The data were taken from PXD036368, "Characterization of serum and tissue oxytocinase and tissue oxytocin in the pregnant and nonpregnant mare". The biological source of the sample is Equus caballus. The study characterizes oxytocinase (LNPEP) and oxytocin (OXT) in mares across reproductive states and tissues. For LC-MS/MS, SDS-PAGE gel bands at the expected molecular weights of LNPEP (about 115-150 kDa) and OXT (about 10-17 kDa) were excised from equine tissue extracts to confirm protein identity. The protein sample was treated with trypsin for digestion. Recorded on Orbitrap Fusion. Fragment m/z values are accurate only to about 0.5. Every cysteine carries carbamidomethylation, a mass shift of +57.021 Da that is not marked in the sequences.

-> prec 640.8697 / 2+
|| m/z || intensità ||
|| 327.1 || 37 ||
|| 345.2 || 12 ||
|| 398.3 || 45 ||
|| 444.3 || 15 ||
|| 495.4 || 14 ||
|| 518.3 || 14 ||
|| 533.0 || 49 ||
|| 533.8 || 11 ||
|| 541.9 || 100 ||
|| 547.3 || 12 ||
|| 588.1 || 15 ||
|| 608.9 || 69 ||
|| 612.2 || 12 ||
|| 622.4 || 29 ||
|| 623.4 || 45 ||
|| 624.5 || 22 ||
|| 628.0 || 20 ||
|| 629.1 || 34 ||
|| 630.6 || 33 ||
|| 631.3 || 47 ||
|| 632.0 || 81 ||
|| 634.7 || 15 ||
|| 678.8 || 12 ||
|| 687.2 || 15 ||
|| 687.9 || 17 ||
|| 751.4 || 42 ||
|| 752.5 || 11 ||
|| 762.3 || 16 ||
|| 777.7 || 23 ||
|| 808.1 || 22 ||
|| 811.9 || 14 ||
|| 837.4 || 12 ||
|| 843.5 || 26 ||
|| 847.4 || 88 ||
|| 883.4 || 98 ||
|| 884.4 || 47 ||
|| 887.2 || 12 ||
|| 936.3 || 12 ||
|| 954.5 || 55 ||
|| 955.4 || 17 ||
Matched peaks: 541.9 y10²⁺, 883.4 y8, 632.0 precursor-H2O²⁺, 954.5 y9, 884.4 y8 13C, 623.4 b6, 398.3 b4, 327.1 b3, 624.5 b6 13C, 955.4 y9 13C, 444.3 y4, 495.4 b5, 345.2 y3, 837.4 b8
Call: VVQAPQDVVVAR (high, 99%)
Chemical formula: C56H97N17O17
Mass error: +0.0 ppm
Share of listed intensity explained: 47%
Precursor neutral mass: 1279.725 Da
Order taken from the database: D7-V8, V10-R12